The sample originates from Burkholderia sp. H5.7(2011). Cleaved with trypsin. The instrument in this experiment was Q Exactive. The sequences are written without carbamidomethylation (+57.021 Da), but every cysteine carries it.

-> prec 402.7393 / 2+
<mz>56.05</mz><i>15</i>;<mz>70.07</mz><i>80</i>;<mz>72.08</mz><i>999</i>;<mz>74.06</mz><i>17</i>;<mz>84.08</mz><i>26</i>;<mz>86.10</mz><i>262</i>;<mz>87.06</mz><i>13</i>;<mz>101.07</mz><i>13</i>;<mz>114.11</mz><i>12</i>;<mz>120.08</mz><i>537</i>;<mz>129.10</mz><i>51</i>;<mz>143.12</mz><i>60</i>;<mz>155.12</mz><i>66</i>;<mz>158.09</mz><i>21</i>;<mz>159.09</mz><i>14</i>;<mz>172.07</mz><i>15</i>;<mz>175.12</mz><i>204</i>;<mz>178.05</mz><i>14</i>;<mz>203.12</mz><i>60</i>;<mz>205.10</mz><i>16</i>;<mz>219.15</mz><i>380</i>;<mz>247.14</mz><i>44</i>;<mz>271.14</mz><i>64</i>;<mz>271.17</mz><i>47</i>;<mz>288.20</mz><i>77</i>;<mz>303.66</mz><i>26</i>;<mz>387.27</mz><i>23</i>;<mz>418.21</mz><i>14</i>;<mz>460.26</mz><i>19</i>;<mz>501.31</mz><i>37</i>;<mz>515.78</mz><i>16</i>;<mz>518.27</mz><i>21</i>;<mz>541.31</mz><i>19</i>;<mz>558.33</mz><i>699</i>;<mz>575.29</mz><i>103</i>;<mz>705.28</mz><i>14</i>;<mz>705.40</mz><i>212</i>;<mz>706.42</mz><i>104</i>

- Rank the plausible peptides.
  VFGNVLR [0.99]

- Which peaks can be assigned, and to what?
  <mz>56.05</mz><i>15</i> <none>;<mz>70.07</mz><i>80</i> <none>;<mz>72.08</mz><i>999</i> <imm V>;<mz>74.06</mz><i>17</i> <none>;<mz>84.08</mz><i>26</i> <none>;<mz>86.10</mz><i>262</i> <imm L/I>;<mz>87.06</mz><i>13</i> <imm N>;<mz>101.07</mz><i>13</i> <none>;<mz>114.11</mz><i>12</i> <none>;<mz>120.08</mz><i>537</i> <imm F>;<mz>129.10</mz><i>51</i> <none>;<mz>143.12</mz><i>60</i> <none>;<mz>155.12</mz><i>66</i> <none>;<mz>158.09</mz><i>21</i> <y1-NH3>;<mz>159.09</mz><i>14</i> <none>;<mz>172.07</mz><i>15</i> <int GN>;<mz>175.12</mz><i>204</i> <y1>;<mz>178.05</mz><i>14</i> <none>;<mz>203.12</mz><i>60</i> <none>;<mz>205.10</mz><i>16</i> <int FG>;<mz>219.15</mz><i>380</i> <a2>;<mz>247.14</mz><i>44</i> <b2>;<mz>271.14</mz><i>64</i> <int GNV>;<mz>271.17</mz><i>47</i> <y2-NH3>;<mz>288.20</mz><i>77</i> <y2>;<mz>303.66</mz><i>26</i> <none>;<mz>387.27</mz><i>23</i> <y3>;<mz>418.21</mz><i>14</i> <b4>;<mz>460.26</mz><i>19</i> <none>;<mz>501.31</mz><i>37</i> <y4>;<mz>515.78</mz><i>16</i> <none>;<mz>518.27</mz><i>21</i> <none>;<mz>541.31</mz><i>19</i> <y5-NH3>;<mz>558.33</mz><i>699</i> <y5>;<mz>575.29</mz><i>103</i> <none>;<mz>705.28</mz><i>14</i> <none>;<mz>705.40</mz><i>212</i> <y6>;<mz>706.42</mz><i>104</i> <none>

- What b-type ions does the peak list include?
  b2 and b4.

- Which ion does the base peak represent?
  The peak at m/z 72.08 is assigned to imm V, which represents the immonium ion of valine.

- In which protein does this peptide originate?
  Aldehyde dehydrogenase (VL15_16055, A0A0J5WPI0, Burkholderia cepacia), residues 72 to 78 (other genes whose proteins hold it: 16).

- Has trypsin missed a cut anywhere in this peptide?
  There are none.